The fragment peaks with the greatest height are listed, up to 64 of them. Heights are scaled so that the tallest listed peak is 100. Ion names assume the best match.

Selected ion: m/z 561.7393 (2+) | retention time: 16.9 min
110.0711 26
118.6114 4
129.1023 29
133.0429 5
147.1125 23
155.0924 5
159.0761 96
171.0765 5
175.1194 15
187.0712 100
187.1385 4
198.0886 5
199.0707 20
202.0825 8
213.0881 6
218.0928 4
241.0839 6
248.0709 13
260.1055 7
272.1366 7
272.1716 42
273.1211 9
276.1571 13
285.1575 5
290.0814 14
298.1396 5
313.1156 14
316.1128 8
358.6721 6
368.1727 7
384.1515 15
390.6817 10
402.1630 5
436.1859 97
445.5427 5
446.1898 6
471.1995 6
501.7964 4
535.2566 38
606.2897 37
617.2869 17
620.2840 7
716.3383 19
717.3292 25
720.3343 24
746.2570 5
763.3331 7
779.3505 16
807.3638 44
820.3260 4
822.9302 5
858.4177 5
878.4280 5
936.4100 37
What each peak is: 147.11 -> y1 +K; 276.16 -> y2 +E; 436.19 -> y3 +C[+57.0215]; 535.26 -> y4 +V; 606.29 -> y5 +A; 720.33 -> y6 +N; 807.36 -> y7 +S; 936.41 -> y8 +E; 187.07 -> b2 +GE; 316.11 -> b3 +E; 129.10 -> y1-H2O; 159.08 -> a2; 202.08 -> internal-SN; 260.11 -> internal-VC[+57.0215]; 273.12 -> internal-SNA; 285.16 -> internal-NAV; 290.08 -> internal-C[+57.0215]E; 402.16 -> internal-ESNA; 133.04 -> immonium C(cam)
ID: GEESNAVC[+57.0215]EK (0.99)
Formula: C43H71N13O20S; Monoisotopic mass: 1121.4659 Da; Precursor mass error: -1.7 ppm; Cleavages seen: 8 of 9; Protein match: Alpha-2-macroglobulin (A2M, Q7SIH1); Position in protein: 280-289; Organism: Bos taurus; Peptide ends: one end was not made by the enzyme

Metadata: Organism of origin: Homo sapiens. Experimental condition: strain: ARPE-19; material: small extracellular vesicles. Digestion of the proteins employed trypsin. The mass spectrometer was Q Exactive HF.